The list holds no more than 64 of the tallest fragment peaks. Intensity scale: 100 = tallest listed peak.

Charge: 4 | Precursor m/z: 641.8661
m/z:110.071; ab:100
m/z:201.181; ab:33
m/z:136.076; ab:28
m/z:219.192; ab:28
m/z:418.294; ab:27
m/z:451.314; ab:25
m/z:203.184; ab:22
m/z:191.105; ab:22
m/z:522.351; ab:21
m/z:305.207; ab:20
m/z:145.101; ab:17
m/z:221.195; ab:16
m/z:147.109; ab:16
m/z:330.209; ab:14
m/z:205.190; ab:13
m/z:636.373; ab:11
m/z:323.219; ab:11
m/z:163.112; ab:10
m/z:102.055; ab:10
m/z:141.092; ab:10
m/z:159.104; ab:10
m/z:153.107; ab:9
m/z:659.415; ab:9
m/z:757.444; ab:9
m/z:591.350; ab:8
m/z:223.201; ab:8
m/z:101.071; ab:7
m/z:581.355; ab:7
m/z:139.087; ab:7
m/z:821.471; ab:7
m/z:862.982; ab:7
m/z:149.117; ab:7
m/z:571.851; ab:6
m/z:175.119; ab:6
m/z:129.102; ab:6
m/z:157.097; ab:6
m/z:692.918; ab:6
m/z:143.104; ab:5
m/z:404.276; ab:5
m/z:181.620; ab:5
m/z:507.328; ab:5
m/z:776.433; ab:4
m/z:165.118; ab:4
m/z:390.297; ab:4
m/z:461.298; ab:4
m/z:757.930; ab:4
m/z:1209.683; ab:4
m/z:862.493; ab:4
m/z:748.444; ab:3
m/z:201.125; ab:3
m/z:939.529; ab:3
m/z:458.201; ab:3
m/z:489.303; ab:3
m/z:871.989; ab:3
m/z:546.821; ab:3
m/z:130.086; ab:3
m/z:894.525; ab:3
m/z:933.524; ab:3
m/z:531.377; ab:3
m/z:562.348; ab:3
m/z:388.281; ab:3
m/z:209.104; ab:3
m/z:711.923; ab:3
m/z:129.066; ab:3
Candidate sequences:
1. [iTRAQ8plex]-LYK[iTRAQ8plex]EELEQTYHAK[iTRAQ8plex], 99%
Mass error: -2.4 ppm
Explained intensity: 46%
Backbone bonds with an ion: 12 of 12
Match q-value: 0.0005
Precursor neutral mass: 2563.435 Da
Residues whose order the peaks leave open: none
Interpreted peaks: 101.07 imm. Q, 102.06 imm. E, 110.07 imm. H, 136.08 imm. Y, 209.10 HA internal, 330.21 y3 2+, 390.30 a1, 418.29 b1, 451.31 y1, 507.33 b3 2+, 522.35 y2, 562.35 K[iTRAQ8plex]E internal, 571.85 b4 2+, 581.36 b2, 636.37 b5 2+, 659.42 y3, 692.92 b6 2+, 757.44 b7 2+, 821.47 b8 2+, 862.98 b9-H2O 2+, 871.99 b9 2+

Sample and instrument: The sample comes from Capra hircus. Recorded for this sample: strain: Anhui white goat; material: ovary; itraq mix: prepubertal and pubertal ovaries. Protease for the digest: trypsin. Note that the instrument was Q Exactive HF.